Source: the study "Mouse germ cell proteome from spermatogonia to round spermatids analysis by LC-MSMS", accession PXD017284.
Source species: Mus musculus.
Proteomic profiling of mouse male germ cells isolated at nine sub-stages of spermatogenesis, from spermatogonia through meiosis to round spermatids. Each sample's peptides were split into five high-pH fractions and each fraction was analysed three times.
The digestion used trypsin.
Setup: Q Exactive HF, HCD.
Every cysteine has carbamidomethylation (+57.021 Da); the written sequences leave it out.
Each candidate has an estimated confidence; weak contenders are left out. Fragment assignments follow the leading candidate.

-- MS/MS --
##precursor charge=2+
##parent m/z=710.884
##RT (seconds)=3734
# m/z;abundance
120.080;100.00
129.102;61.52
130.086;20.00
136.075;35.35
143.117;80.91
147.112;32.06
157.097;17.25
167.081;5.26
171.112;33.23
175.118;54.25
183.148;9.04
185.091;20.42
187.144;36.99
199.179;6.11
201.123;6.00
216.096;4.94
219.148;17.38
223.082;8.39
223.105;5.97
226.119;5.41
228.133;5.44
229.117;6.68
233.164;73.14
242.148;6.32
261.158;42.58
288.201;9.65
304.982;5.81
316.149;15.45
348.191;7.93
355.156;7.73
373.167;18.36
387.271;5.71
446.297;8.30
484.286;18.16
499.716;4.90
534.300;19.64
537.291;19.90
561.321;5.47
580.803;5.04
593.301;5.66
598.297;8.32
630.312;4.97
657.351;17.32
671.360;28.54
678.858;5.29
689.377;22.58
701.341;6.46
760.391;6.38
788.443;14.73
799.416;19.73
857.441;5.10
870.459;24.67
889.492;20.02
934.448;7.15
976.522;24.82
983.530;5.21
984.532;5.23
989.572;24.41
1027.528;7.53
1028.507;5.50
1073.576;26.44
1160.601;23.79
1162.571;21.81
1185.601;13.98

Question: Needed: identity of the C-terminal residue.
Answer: Lysine, written K.

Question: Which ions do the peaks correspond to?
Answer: 147.112 (y1 +K); 446.297 (y4 +SLV); 561.321 (y5 +D); 689.377 (y6 +Q); 788.443 (y7 +V); 889.492 (y8 +T); 976.522 (y9 +S); 1073.576 (y10 +P); 537.291 (y10++); 1160.601 (y11 +S); 580.803 (y11++); 261.158 (b2 +LF); 348.191 (b3 +S); 129.102 (y1-H2O); 130.086 (y1-NH3); 671.360 (y6-H2O); 233.164 (a2); 316.149 (internal-DSL); 373.167 (internal-SPST); 120.080 (F immonium)

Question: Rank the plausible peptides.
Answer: LFSPSTVQDSLVK (99%)

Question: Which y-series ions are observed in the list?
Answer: y1, y4, y5, y6, y7, y8, y9, y10 and y11.

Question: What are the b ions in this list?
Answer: b2 and b3.

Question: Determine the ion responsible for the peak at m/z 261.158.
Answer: What appears at m/z 261.158 is b2, namely the first 2 residues (LF), charge 1+.

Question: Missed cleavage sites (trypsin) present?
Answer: No missed sites.